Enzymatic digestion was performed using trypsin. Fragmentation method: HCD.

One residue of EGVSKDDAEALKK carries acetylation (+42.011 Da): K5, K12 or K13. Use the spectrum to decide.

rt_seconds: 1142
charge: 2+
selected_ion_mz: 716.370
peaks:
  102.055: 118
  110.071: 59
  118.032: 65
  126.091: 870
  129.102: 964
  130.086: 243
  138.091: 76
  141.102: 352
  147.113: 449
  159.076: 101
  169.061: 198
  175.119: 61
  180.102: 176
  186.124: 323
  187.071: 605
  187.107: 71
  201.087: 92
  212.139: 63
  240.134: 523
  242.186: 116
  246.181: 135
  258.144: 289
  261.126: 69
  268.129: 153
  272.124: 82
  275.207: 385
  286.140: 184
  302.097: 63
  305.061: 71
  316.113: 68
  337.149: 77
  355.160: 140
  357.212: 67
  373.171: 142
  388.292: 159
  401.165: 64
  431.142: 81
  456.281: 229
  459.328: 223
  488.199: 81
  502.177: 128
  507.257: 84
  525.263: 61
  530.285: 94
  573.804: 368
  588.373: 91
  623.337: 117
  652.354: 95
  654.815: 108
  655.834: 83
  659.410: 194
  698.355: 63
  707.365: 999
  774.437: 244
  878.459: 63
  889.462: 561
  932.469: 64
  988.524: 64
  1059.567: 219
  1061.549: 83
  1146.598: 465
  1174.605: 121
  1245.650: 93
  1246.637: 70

It sits on K5: EGVSK(ac)DDAEALKK. The signal assigned to y2 at 275.207, y7 at 774.437 and y8 at 889.462 is compatible with K5 and not with K12. Modification at K5 explains y1 at 147.113, y2 at 275.207 and y8 at 889.462; modification at K13 does not.

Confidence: highly likely
Peak labels: 147.11 -> y1; 275.21 -> y2; 388.29 -> y3; 459.33 -> y4; 588.37 -> y5; 659.41 -> y6; 774.44 -> y7; 889.46 -> y8; 1059.57 -> y9; 530.29 -> y9++; 1146.60 -> y10; 573.80 -> y10++; 623.34 -> y11++; 187.07 -> b2; 286.14 -> b3; 373.17 -> b4; 129.10 -> y1-H2O; 130.09 -> y1-NH3; 169.06 -> b2-H2O; 268.13 -> b3-H2O; 355.16 -> b4-H2O; 525.26 -> b5-H2O; 102.06 -> a1; 159.08 -> a2; 258.14 -> a3; 707.37 -> precursor-H2O++; 187.11 -> internal VS; 201.09 -> internal AE; 242.19 -> internal LK; 272.12 -> internal AEA; 302.10 -> internal DDA; 316.11 -> internal DAE; 357.21 -> internal VSK(ac); 401.17 -> internal K(ac)DD; 431.14 -> internal DDAE; 488.20 -> internal SK(ac)DD; 126.09 -> imm(K(ac)-NH3)